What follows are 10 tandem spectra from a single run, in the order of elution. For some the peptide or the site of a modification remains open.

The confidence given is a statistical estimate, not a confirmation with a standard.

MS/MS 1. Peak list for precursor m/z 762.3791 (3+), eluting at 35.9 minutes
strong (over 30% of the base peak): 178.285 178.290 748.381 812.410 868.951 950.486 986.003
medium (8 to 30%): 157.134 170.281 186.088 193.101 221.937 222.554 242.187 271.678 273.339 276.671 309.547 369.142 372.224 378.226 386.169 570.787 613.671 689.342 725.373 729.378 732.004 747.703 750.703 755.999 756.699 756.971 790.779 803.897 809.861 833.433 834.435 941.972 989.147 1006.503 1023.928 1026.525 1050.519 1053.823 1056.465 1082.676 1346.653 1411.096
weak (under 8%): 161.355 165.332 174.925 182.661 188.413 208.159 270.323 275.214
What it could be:
* ANEAYLQGQLGNPKGE[Methyl]DQPNK: very weak, 15%
* ANEAYLQGQLGNPKGEDQPNK[Methyl]: very weak, 5%
* ANEAYLQGQLGNPKGED[Methyl]QPNK: very weak, 5%
* another sequence or form: moderate, 75%
Too few site-determining ions to place the modification firmly.
Labelled peaks (first sequence): 186.088 is b2, 369.142 is b4-NH3, 386.169 is b4, 570.787 is y10++, 748.381 is y14++, 756.699 is precursor-NH3+++, 803.897 is y15-NH3++, 812.410 is y15++, 868.951 is y16++, 941.972 is y17-NH3++, 950.486 is y17++, 986.003 is y18++, 1026.525 is y9, 1050.519 is y19++

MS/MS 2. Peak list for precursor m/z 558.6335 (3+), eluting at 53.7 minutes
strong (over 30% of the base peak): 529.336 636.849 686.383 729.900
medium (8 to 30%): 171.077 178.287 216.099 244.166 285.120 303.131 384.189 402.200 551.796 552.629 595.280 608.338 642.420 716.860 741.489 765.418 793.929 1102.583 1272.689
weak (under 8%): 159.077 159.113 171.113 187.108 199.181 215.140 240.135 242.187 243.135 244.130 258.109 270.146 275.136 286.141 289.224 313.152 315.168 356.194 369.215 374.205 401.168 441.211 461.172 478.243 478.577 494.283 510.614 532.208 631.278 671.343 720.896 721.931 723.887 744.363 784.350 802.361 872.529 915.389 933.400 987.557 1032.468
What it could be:
* SGASVGIDDMVIPE[Methyl]K[Methyl]K: moderate, 80%
* SGASVGIDDMVIPE[Methyl]KK[Methyl]: very weak, 10%
Too few site-determining ions to place the modification firmly.
Labelled peaks (first sequence): 159.077 is AS internal, 159.113 is SV-CO internal, 171.113 is GI internal, 187.108 is SV internal, 216.099 is b3, 244.130 is SVG internal, 275.136 is a4, 285.120 is b4-H2O, 286.141 is GID internal, 289.224 is y2, 303.131 is b4, 315.168 is GASV internal, 374.205 is a5, 384.189 is b5-H2O, 401.168 is GIDD internal, 402.200 is b5, 441.211 is b6-H2O, 461.172 is DDMV internal, 494.283 is y8++, 510.614 is y14+++, 529.336 is y4, 551.796 is y9++, 552.629 is precursor-H2O+++, 608.338 is y10++, 636.849 is y11++, 642.420 is y5, 686.383 is y12++, 720.896 is y13-H2O++, 729.900 is y13++, 741.489 is y6, 765.418 is y14++, 784.350 is b9-H2O, 793.929 is y15++, 802.361 is b9, 872.529 is y7, 915.389 is b10-H2O, 933.400 is b10, 987.557 is y8, 1032.468 is b11, 1102.583 is y9, 1272.689 is y11

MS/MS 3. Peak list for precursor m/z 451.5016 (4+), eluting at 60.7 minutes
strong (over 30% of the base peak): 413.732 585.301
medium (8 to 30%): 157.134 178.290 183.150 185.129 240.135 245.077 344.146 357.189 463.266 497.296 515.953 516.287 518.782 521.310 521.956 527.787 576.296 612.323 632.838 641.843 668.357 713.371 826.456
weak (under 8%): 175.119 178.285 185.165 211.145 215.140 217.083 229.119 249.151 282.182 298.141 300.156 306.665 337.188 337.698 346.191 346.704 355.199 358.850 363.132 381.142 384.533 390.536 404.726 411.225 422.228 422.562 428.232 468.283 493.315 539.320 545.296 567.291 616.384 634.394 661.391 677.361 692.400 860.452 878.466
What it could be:
* GSLPIALD[Dehydrated]EVITDGHKR: weak, 45%
* GSLPIALDE[Dehydrated]VITDGHKR: very weak, 30%
* another sequence or form: very weak, 25%
Too few site-determining ions to place the modification firmly.
Labelled peaks (first sequence): 157.134 is IA-CO internal, 175.119 is y1, 183.150 is LP-CO internal, 185.129 is IA internal, 211.145 is LP internal, 215.140 is IT internal, 217.083 is TD internal, 229.119 is EV internal, 240.135 is b3-H2O, 249.151 is y4++, 282.182 is PIA internal, 306.665 is y5++, 337.188 is b4-H2O, 355.199 is b4, 357.189 is y6++, 384.533 is y10+++, 404.726 is y7-H2O++, 413.732 is y7++, 422.228 is y11+++, 422.562 is y11+++ isotope, 463.266 is y8++, 468.283 is b5, 497.296 is y4, 515.953 is y14+++, 516.287 is y14+++ isotope, 518.782 is y9-H2O++, 521.310 is b6-H2O, 527.787 is y9++, 539.320 is b6, 567.291 is y10-H2O++, 576.296 is y10++, 612.323 is y5, 632.838 is y11++, 634.394 is b7-H2O, 668.357 is y12++, 713.371 is y6, 826.456 is y7, 860.452 is b9-H2O, 878.466 is b9

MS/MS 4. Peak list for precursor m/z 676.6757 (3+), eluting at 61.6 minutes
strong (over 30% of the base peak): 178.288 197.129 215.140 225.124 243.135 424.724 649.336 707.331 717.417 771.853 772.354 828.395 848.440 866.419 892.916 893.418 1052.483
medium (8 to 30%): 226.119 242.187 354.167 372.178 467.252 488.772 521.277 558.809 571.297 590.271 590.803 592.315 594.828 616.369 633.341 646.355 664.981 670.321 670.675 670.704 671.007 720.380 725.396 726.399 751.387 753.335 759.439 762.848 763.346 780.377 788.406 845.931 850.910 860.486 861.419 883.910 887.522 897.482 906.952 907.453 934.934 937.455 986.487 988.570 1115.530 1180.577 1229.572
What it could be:
* AN[Ammonia-loss]GLNHYLADKPTVMAAMK: very weak, 20%
* ANGLN[Ammonia-loss]HYLADKPTVMAAMK: very weak, 20%
* another sequence or form: weak, 60%
Too few site-determining ions to place the modification firmly.
Labelled peaks (first sequence): 424.724 is y8++, 488.772 is y9++, 590.271 is b6, 670.675 is precursor-H2O+++, 671.007 is precursor-H2O+++ isotope, 751.387 is y7, 753.335 is b7, 788.406 is y14++, 848.440 is y8, 866.419 is b8, 937.455 is b9, 1052.483 is b10, 1180.577 is b11

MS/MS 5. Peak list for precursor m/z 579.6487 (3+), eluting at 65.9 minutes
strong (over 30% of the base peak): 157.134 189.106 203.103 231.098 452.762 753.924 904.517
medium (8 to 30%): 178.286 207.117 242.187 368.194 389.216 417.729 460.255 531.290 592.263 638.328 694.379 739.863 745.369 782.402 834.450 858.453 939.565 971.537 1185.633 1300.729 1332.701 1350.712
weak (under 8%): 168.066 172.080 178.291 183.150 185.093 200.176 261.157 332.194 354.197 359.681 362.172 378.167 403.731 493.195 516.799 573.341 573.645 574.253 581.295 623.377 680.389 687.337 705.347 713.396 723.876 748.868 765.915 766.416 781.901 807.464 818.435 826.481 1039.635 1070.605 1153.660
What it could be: unknown

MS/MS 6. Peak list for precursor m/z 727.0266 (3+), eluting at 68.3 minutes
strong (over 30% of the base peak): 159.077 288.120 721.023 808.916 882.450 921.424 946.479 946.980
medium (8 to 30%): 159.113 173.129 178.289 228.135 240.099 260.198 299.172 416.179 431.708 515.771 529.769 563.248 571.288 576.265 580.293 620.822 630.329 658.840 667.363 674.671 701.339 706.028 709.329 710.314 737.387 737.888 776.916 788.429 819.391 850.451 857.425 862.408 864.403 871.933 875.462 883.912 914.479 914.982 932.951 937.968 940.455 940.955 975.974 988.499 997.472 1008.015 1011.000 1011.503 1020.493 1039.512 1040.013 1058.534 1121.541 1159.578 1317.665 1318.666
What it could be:
* TGEQFE[Methyl]RPVTVGYMYM[Oxidation]LK: moderate, 65%
* TGEQFE[Methyl]RPVTVGYM[Oxidation]YMLK: very weak, 20%
* another sequence or form: very weak, 15%
Too few site-determining ions to place the modification firmly.
Labelled peaks (first sequence): 159.077 is b2, 260.198 is y2, 288.120 is b3, 416.179 is b4, 431.708 is b7++, 529.769 is b9++, 563.248 is b5, 571.288 is b10-H2O++, 580.293 is b10++, 620.822 is b11-H2O++, 701.339 is y5, 721.023 is precursor-H2O+++, 737.387 is y12++, 737.888 is y12++ isotope, 776.916 is y13-CH4SO++, 808.916 is y13++, 850.451 is y14-CH4SO++, 857.425 is y7-CH4SO, 862.408 is b7, 864.403 is y6, 882.450 is y14++, 914.479 is y15-CH4SO++, 914.982 is y15-CH4SO++ isotope, 921.424 is y7, 937.968 is y15-NH3++, 946.479 is y15++, 946.980 is y15++ isotope, 1011.000 is y16++, 1011.503 is y16++ isotope, 1020.493 is y8, 1039.512 is y17++, 1040.013 is y17++ isotope, 1058.534 is b9, 1121.541 is y9, 1159.578 is b10, 1317.665 is y11, 1318.666 is y11 isotope

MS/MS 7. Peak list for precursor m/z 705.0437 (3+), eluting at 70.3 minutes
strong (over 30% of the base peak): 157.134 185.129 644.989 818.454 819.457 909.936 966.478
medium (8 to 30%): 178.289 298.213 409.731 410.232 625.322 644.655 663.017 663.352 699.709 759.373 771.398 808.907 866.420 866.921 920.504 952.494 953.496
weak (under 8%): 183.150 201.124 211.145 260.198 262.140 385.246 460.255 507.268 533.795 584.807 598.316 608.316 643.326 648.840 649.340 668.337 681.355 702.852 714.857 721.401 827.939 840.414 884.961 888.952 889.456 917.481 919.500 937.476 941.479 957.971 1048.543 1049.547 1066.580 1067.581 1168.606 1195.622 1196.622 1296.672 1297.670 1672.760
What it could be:
* GLMAKPD[Dehydrated]GSIIETPITANFR: very weak, 20%
* GLMAKPDGS[Dehydrated]IIETPITANFR: very weak, 15%
* another sequence or form: moderate, 65%
Too few site-determining ions to place the modification firmly.
Labelled peaks (first sequence): 409.731 is y7++, 460.255 is y8++, 507.268 is y4, 608.316 is y5, 721.401 is y6, 818.454 is y7, 919.500 is y8, 952.494 is b10, 1048.543 is y9

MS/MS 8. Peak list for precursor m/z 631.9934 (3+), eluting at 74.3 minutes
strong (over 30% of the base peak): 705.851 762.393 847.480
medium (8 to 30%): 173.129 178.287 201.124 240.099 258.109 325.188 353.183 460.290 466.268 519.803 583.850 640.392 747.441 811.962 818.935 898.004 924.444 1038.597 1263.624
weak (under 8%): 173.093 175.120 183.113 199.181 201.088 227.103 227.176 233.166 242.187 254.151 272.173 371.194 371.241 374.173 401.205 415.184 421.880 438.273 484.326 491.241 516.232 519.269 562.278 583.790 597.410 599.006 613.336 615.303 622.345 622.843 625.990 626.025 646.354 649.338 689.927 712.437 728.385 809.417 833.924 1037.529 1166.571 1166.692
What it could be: unidentified

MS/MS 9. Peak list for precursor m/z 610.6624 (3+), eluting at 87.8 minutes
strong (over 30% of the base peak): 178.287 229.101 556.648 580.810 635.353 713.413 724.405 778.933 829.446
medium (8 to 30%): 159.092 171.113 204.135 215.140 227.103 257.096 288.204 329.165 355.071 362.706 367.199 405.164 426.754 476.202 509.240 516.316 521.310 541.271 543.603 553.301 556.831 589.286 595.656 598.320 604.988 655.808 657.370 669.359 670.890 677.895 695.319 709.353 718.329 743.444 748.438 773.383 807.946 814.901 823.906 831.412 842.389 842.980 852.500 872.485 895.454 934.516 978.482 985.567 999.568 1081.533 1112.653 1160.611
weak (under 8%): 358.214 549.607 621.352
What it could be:
* QVLEQAPEWLNGFVAK via the M+1 peak: moderate, 80%
* another sequence or form: very weak, 20%
Labelled peaks: 159.092 is immonium W, 521.310 is y5, 580.810 is y10++, 598.320 is b5, 635.353 is y6, 669.359 is b6, 748.438 is y7, 895.454 is b8, 934.516 is y8, 1081.533 is b9, 1160.611 is y10

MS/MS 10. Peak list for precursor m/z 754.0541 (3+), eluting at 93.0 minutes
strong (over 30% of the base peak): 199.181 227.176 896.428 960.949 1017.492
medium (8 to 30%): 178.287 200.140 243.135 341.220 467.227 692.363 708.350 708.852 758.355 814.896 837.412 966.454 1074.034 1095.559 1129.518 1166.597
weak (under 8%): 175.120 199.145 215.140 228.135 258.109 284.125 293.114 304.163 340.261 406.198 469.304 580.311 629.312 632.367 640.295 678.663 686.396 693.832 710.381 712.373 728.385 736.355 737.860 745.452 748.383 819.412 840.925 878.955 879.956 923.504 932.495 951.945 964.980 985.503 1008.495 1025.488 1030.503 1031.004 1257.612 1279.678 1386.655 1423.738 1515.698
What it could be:
* LLLEYLEEKYEEQLYER: moderate, 75%
* another sequence or form: very weak, 25%
Labelled peaks: 175.120 is y1, 199.181 is a2, 215.140 is LE-CO internal, 227.176 is b2, 243.135 is LE internal, 258.109 is EQ internal, 293.114 is EY internal, 304.163 is y2, 340.261 is b3, 406.198 is LEY internal, 467.227 is y3, 469.304 is b4, 580.311 is y4, 629.312 is y9++, 632.367 is b5, 678.663 is y15+++, 693.832 is y10++, 712.373 is b11++, 745.452 is b6, 748.383 is precursor-NH3+++, 758.355 is y11++, 814.896 is y12++, 837.412 is y6, 840.925 is b13++, 896.428 is y13++, 951.945 is y14-H2O++, 960.949 is y14++, 966.454 is y7, 1008.495 is y15-H2O++, 1017.492 is y15++, 1074.034 is y16++, 1129.518 is y8, 1257.612 is y9, 1386.655 is y10, 1423.738 is b11, 1515.698 is y11

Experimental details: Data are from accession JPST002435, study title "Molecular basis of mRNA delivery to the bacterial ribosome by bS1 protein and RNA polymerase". Sample origin: Escherichia coli. The study examines how the 30S ribosomal subunit is recruited to mRNAs by ribosomal protein bS1 and RNA polymerase, combining cryo-EM, single-molecule fluorescence and whole-cell cross-linking mass spectrometry. These runs are peptide size-exclusion fractions of one cross-linked E. coli sample enriched by RNA polymerase (RpoB) pull-down, each injected once or twice. Sample conditions: fraction: peptide SEC fraction 9. enzyme=trypsin. Fragment spectra were generated by HCD and measured on Orbitrap Fusion Lumos.